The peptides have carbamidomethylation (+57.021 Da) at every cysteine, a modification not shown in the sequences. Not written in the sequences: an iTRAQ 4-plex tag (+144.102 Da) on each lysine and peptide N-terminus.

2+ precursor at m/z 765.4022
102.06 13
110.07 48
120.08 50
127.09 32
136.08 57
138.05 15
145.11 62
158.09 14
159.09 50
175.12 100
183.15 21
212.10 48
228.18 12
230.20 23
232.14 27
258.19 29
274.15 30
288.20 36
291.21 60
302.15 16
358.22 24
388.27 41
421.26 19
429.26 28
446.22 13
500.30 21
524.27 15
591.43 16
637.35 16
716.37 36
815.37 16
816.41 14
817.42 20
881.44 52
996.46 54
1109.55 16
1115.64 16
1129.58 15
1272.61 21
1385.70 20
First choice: LYLN[+0.9840]ETFSELR
Match confidence: 0.98
Precursor mass error: +0.2 ppm; Explained intensity: 45%; Backbone bonds with an ion: 6 of 10; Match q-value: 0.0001; Taxon: Mus musculus; Precursor neutral mass: 1528.790 Da; Stretches of unproven order: E5-E9
Marked peaks: y1 (175.12) | y2 (288.20) | y7 (881.44) | y8 (996.46) | y9 (1109.55) | y10 (1272.61) | b1 (258.19) | b2 (421.26) | y1-17 (158.09) | a1 (230.20) | imm. E (102.06) | imm. F (120.08) | imm. Y (136.08) | cleaved tag (145.11)

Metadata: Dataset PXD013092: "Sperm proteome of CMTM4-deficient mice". This sample is of Mus musculus origin. Sample conditions: material: sperm; itraq mix: Cmtm4 knockout and wild type. enzyme=trypsin. The data come from Q Exactive.